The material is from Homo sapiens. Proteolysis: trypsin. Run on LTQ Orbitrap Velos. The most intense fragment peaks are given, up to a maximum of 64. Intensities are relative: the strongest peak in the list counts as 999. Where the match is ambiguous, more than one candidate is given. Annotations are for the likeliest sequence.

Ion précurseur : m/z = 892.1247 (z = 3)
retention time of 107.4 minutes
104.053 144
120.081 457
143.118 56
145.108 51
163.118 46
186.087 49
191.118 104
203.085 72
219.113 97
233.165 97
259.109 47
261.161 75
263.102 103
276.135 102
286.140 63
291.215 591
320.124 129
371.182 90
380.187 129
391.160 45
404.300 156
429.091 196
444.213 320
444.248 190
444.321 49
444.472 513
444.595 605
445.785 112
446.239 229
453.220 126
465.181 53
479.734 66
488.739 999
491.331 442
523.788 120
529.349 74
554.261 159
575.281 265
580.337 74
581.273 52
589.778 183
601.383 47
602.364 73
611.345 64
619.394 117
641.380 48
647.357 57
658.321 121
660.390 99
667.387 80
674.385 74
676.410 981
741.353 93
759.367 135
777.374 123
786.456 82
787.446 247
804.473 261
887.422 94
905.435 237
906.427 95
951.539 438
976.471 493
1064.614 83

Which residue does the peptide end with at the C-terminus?
It is lysine (K).

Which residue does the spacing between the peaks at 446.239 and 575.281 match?
Delta = 129.042; match: glutamate (E) (residue mass 129.043).

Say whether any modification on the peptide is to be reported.
Yes, the peptide carries an iTRAQ 4-plex tag on the N-terminus and an iTRAQ 4-plex tag on K22.

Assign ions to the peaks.
291.215 [y1 +K[iTRAQ4plex]] | 404.300 [y2 +L] | 491.331 [y3 +S] | 619.394 [y4 +Q] | 676.410 [y5 +G] | 804.473 [y6 +Q] | 951.539 [y7 +F] | 446.239 [b3 +[iTRAQ4plex]-SVD] | 575.281 [b4 +E] | 777.374 [b6 +TT] | 905.435 [b7 +Q] | 976.471 [b8 +A] | 601.383 [y4-H2O] | 602.364 [y4-NH3] | 786.456 [y6-H2O] | 787.446 [y6-NH3] | 658.321 [b5-H2O] | 759.367 [b6-H2O] | 887.422 [b7-H2O] | 186.087 [int QG] | 191.118 [int AF-CO] | 203.085 [int AM] | 219.113 [int AF] | 233.165 [int IF-CO] | 261.161 [int IF] | 263.102 [int FD] | 276.135 [int FQ] | 286.140 [int DGI] | 320.124 [int FDG] | 391.160 [int AFDG] | 465.181 [int MAFD] | 104.053 [imm(M)] | 120.081 [imm(F)] | 145.108 [intact tag]

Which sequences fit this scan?
[iTRAQ4plex]-SVDETTQAMAFDGIIFQGQSLK[iTRAQ4plex] (0.99)

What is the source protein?
Splicing factor U2AF 65 kDa subunit (U2AF2, P26368), residues 204 to 225.

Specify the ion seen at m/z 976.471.
The ion at m/z 976.471 is b8, corresponding to the first 8 residues (SVDETTQA), charge 1+.

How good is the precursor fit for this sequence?
The calculated m/z comes out at 892.1261, for an error of -1.5 ppm.